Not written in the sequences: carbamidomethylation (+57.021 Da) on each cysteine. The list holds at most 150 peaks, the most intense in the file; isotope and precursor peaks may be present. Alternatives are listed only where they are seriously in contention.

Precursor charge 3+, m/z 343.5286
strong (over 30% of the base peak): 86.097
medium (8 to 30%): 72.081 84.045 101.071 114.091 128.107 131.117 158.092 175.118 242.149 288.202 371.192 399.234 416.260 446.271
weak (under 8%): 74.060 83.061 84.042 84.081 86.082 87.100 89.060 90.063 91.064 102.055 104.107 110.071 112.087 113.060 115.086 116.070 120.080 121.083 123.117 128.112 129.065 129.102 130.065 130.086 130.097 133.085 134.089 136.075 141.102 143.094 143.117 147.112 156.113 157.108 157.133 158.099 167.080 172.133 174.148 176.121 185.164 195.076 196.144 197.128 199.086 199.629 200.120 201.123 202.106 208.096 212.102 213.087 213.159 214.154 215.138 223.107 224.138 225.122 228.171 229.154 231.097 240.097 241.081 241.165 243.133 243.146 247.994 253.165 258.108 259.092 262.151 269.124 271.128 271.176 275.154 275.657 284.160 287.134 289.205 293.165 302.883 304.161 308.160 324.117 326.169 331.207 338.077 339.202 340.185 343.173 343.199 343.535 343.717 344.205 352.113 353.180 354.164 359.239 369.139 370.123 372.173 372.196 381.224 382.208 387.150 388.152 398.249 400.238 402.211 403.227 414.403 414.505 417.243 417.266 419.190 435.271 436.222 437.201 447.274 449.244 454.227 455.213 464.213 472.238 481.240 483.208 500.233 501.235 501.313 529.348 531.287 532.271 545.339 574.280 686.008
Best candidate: LQEEIQLR
Conf.: 99%
Chemical formula: C44H77N13O15
Precursor mass error: -2.2 ppm
Matched intensity: 62%
Protein: Desmin (Des, P31001)
Taxon: Mus musculus
Precursor neutral mass: 1027.564 Da
Matched peaks:
- imm. L/I, 86.097
- y1, 175.118
- y3-NH3, 399.234
- b2, 242.149
- y3, 416.260
- y2, 288.202
- imm. E-H2O, 84.045
- y1-NH3, 158.092
- imm. Q, 101.071
- b3, 371.192
- b2-NH3, 225.122
- imm. E, 102.055
- imm. L/I M+1, 87.100
- int(EE-H2O), 241.081
- b4, 500.233
- y2-NH3, 271.176
- int(QE), 258.108
- y3-H2O, 398.249
- y3-NH3 M+1, 400.238
- int(EE), 259.092
- imm. R-NH3, 112.087
- b3-NH3, 354.164
- y3 M+1, 417.266
- int(QEE), 387.150
- y2 M+1, 289.205
- a2, 214.154
- int(QE-H2O), 240.097
- int(QEE-H2O), 369.139
- b4-NH3, 483.208
- y3-NH3^2+, 200.120
- b2-H2O, 224.138
- b3 M+1, 372.196
- int(EI-CO), 215.138
- b3-H2O, 353.180
- y1-H2O, 157.108
- y1 M+1, 176.121
- y4, 529.348
- b4 M+1, 501.235
- int(EI), 243.133
- a4, 472.238
- int(QEE) M+1, 388.152
- y7-H2O^2+, 449.244
- int(EEI), 372.173
- int(EE-CO), 231.097

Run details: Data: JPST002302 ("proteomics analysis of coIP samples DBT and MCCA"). The sample was taken from Mus musculus. Sample conditions: genotype: wild type; treatment: anti-MCCA antibody pull-down. Digestion protease: trypsin. For these measurements the instrument was Q Exactive and fragmentation was done by HCD.